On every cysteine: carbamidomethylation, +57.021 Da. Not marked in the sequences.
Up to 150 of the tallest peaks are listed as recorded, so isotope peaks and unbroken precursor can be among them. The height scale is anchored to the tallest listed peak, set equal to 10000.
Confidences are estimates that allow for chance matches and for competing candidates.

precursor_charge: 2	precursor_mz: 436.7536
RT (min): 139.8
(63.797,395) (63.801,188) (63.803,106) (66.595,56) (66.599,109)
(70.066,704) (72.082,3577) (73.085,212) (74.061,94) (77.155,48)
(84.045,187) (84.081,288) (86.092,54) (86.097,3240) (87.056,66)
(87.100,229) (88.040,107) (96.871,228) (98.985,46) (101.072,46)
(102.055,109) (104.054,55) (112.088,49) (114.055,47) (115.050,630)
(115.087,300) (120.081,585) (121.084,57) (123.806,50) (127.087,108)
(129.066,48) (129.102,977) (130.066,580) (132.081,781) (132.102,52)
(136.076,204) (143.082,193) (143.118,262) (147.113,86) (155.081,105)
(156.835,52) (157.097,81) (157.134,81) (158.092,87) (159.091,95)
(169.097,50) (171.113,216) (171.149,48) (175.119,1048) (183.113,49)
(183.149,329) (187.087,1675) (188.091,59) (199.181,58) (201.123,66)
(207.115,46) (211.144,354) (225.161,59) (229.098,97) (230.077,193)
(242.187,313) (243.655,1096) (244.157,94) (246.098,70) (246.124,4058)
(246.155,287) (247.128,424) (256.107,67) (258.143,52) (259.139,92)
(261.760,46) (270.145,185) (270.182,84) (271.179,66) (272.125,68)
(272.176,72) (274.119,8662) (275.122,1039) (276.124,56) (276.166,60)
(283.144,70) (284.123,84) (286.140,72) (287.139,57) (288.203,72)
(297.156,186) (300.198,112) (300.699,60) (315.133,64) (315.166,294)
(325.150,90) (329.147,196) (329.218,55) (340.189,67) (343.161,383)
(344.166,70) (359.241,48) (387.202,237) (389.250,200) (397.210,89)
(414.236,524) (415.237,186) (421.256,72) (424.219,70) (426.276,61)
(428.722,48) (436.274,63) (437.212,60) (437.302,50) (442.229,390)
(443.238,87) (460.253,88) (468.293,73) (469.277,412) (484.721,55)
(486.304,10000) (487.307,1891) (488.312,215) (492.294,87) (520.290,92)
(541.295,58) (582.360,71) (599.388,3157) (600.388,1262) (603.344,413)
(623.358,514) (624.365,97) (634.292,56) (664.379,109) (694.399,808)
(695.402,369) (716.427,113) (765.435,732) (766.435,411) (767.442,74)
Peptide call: SWIPLTR 80%
Precursor neutral mass: 871.493 Da
Assignments:
y4: 486.304
b2: 274.119
a2: 246.124
L/I immonium: 86.097
y5: 599.388
y4 M+1: 487.307
y5 M+1: 600.388
y4^2: 243.655
y1: 175.119
b2 M+1: 275.122
P immonium: 70.066
a2 M+1: 247.128
y4-17: 469.277
internal IP: 211.144
internal IP-28: 183.149
b3: 387.202
L/I immonium M+1: 87.100
y4 M+2: 488.312
y3: 389.250
y5^2: 300.198
W immonium: 159.091
y4^2 M+1: 244.157
T immonium: 74.061
y2-17: 259.139
y1-17: 158.092
y4-18: 468.293
y5-17: 582.360
b2-18: 256.107
y5^2 M+1: 300.699
y2: 276.166
b2 M+2: 276.124
R-17 immonium: 112.088

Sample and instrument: Recorded for this sample: organism: Synechococcus; treatment: cyanophage infection. Protease: trypsin. How were the spectra acquired? On Q Exactive, using HCD.